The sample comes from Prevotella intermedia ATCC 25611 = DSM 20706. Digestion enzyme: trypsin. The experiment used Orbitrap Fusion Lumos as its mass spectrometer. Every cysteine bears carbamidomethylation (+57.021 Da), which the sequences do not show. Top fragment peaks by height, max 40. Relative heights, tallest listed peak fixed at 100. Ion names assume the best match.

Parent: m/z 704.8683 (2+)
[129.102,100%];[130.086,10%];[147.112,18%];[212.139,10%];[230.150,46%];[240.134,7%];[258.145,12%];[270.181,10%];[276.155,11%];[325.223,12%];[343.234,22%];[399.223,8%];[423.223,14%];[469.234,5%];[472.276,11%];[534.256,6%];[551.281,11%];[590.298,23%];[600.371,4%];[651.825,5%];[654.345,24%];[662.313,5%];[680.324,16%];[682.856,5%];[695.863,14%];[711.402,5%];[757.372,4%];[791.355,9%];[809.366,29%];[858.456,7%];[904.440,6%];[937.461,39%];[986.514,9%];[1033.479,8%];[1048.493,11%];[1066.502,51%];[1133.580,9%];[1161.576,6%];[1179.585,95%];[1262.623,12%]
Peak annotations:
m/z 147.112: y1
m/z 276.155: y2
m/z 423.223: y3
m/z 551.281: y4
m/z 680.324: y5
m/z 809.366: y6
m/z 937.461: y7
m/z 469.234: y7++
m/z 1066.502: y8
m/z 1179.585: y9
m/z 590.298: y9++
m/z 654.345: y10++
m/z 230.150: b2
m/z 343.234: b3
m/z 472.276: b4
m/z 600.371: b5
m/z 858.456: b7
m/z 986.514: b8
m/z 1133.580: b9
m/z 1262.623: b10
m/z 129.102: y1-H2O
m/z 130.086: y1-NH3
m/z 258.145: y2-H2O
m/z 534.256: y4-NH3
m/z 662.313: y5-H2O
m/z 791.355: y6-H2O
m/z 1048.493: y8-H2O
m/z 1161.576: y9-H2O
m/z 212.139: b2-H2O
m/z 325.223: b3-H2O
m/z 711.402: b6-H2O
m/z 695.863: parent-H2O++
Ranked matches:
1. TKLEKEEQFEK | almost certain, 99%
Modifications: none
Monoisotopic mass: 1407.7246 Da
Mass error: -1.8 ppm
Intensity explained: 92%
Bond coverage: 10 of 10
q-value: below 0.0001
Protein match: Pyrophosphate--fructose 6-phosphate 1-phosphotransferase (pfp, A0A2M8TLD3)
Location: 142-152
Taxon: Prevotella intermedia